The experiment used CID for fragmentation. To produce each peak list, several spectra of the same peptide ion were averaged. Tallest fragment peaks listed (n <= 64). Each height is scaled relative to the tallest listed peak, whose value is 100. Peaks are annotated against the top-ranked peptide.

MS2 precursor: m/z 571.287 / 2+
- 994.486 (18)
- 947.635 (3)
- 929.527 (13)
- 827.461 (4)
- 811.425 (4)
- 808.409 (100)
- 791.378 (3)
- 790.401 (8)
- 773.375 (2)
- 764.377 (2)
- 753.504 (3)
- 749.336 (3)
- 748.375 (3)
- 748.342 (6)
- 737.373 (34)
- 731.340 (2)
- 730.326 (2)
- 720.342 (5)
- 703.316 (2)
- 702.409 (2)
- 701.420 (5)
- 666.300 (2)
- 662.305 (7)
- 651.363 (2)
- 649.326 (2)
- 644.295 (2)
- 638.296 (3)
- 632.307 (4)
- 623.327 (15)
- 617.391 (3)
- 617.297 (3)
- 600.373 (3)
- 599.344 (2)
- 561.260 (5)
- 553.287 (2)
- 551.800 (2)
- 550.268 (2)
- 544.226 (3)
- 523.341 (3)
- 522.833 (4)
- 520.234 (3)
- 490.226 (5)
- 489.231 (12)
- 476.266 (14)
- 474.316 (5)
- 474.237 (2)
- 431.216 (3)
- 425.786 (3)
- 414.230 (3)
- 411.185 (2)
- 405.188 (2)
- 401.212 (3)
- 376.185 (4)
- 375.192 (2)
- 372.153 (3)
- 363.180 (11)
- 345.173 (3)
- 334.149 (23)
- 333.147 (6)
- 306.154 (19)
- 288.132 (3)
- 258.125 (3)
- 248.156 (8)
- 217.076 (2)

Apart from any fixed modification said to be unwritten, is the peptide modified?
None to report.

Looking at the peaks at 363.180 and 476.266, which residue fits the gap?
Here the gap is 113.086, a match for leucine or isoleucine (L/I) with its residue mass of 113.084.

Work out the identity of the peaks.
217.076: internal-DT, 248.156: y2, 258.125: internal-WA, 306.154: a2, 333.147: internal-ANF, 334.149: b2, 345.173: y3-H2O, 363.180: y3, 375.192: internal-NFL, 376.185: internal-FLD, 405.188: b3, 476.266: y4, 489.231: y8-NH3²⁺, 490.226: internal-NFLD, 623.327: y5, 638.296: a5, 666.300: b5, 720.342: y6-NH3, 737.373: y6, 790.401: y7-H2O, 791.378: y7-NH3, 808.409: y7, 994.486: y8

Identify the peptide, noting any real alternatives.
FWANFLDTK, probability 0.99

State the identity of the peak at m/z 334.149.
m/z 334.149 is identified as b2, representing the first 2 residues (FW), charge 1+.

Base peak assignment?
m/z 808.409, ion y7, the last 7 residues (ANFLDTK), charge 1+.

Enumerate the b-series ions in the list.
b2, b3 and b5.

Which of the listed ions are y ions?
y2, y3, y4, y5, y6, y7 and y8.